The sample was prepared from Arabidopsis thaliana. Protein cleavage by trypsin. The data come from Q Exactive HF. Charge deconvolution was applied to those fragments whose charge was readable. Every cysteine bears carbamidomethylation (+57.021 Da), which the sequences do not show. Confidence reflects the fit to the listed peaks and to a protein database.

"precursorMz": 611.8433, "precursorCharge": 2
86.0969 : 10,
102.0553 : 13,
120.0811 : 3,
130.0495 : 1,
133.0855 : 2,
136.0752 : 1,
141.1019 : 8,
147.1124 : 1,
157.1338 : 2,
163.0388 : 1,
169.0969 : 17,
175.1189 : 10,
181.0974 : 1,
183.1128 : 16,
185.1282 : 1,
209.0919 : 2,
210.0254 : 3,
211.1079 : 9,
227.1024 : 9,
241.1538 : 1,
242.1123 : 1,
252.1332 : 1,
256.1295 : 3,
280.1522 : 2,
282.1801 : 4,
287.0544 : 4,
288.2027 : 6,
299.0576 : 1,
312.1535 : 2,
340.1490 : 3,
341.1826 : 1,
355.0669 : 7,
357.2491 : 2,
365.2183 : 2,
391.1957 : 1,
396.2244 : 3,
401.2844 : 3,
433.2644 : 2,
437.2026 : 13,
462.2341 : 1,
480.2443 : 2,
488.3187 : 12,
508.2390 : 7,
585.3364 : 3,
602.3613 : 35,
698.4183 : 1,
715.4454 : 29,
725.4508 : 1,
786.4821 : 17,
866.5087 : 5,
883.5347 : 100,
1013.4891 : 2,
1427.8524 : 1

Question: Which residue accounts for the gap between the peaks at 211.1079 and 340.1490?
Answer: The spacing of 129.0411 matches glutamate (E), whose residue mass is 129.0426.

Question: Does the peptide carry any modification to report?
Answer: Yes, it carries cyclisation to pyroglutamate on the N-terminus.

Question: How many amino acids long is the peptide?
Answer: 11 amino acid residues.

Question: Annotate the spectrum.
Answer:
y_8	883.5347
y_5	602.3613
y_6	715.4454
y_7	786.4821
PA internal	169.0969
a_2	183.1128
b_4	437.2026
imm(E)	102.0553
y_4	488.3187
y_1	175.1189
imm(L/I)	86.0969
EP internal	227.1024
b_2	211.1079
PA-CO internal	141.1019
b_5	508.2390
y_2	288.2027
y_8-NH3	866.5087
PAL internal	282.1801
b_3	340.1490
y_3	401.2844
y_5-NH3	585.3364
PALN internal	396.2244
AL-CO internal	157.1338
EP-H2O internal	209.0919
a_5	480.2443
a_3	312.1535
y_8-H2O++	433.2644
AL internal	185.1282
y_6-NH3	698.4183

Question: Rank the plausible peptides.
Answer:
#1 [-17.0265]-QVEPALNSILR (confidence 0.99)

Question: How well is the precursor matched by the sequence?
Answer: Computed m/z 611.8431, giving +0.3 ppm error.

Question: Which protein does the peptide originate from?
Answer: Golgin candidate 6 (GC6, B0F9L4), residues 369 to 379; the same sequence is also encoded elsewhere (other genes: 2).

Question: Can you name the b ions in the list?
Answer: b2, b3, b4 and b5.